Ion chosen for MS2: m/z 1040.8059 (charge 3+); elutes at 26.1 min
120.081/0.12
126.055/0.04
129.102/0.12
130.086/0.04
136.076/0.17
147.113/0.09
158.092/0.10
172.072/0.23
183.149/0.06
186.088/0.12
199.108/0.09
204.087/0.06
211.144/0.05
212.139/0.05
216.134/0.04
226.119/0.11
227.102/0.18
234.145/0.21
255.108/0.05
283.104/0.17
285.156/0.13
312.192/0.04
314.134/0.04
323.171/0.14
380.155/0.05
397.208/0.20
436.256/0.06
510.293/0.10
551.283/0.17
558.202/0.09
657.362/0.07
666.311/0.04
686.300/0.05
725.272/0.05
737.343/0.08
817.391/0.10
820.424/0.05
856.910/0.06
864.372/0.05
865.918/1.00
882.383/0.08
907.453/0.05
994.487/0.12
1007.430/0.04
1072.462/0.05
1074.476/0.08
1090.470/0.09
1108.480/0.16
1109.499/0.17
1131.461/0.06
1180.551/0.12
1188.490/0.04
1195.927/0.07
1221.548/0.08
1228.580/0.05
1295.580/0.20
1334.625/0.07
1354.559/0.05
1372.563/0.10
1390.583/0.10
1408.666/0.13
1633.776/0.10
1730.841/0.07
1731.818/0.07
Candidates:
- NGQ(-17.03)PESEDKYGTTPPQLDADSSYFLYSK, 60%
- N(-17.03)GQPESEDKYGTTPPQLDADSSYFLYSK, 10%
Neutral mass: 3119.396 Da
Fragment ions (best match):
120.081/0.12 immonium F
126.055/0.04 none
129.102/0.12 y1-18
130.086/0.04 y1-17
136.076/0.17 immonium Y
147.113/0.09 y1
158.092/0.10 none
172.072/0.23 b2
183.149/0.06 none
186.088/0.12 none
199.108/0.09 y3^2
204.087/0.06 none
211.144/0.05 none
212.139/0.05 none
216.134/0.04 y2-18
226.119/0.11 int. PQ
227.102/0.18 int. PE
234.145/0.21 y2
255.108/0.05 a3
283.104/0.17 b3
285.156/0.13 none
312.192/0.04 none
314.134/0.04 int. PES
323.171/0.14 int. PPQ
380.155/0.05 b4
397.208/0.20 y3
436.256/0.06 int. PPQL
510.293/0.10 y4
551.283/0.17 int. PPQLD
558.202/0.09 int. PESED
657.362/0.07 y5
666.311/0.04 none
686.300/0.05 int. PESEDK
725.272/0.05 b7
737.343/0.08 none
817.391/0.10 y14^2
820.424/0.05 y6
856.910/0.06 y15-18^2
864.372/0.05 none
865.918/1.00 y15^2
882.383/0.08 none
907.453/0.05 y7
994.487/0.12 y8
1007.430/0.04 none
1072.462/0.05 none
1074.476/0.08 none
1090.470/0.09 none
1108.480/0.16 none
1109.499/0.17 none
1131.461/0.06 b10
1180.551/0.12 y10
1188.490/0.04 b11
1195.927/0.07 none
1221.548/0.08 none
1228.580/0.05 none
1295.580/0.20 y11
1334.625/0.07 none
1354.559/0.05 none
1372.563/0.10 b13-18
1390.583/0.10 b13
1408.666/0.13 y12
1633.776/0.10 y14
1730.841/0.07 y15
1731.818/0.07 none

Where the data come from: The peptides come from proteins digested with trypsin. Analysis was carried out on Orbitrap Exploris 480.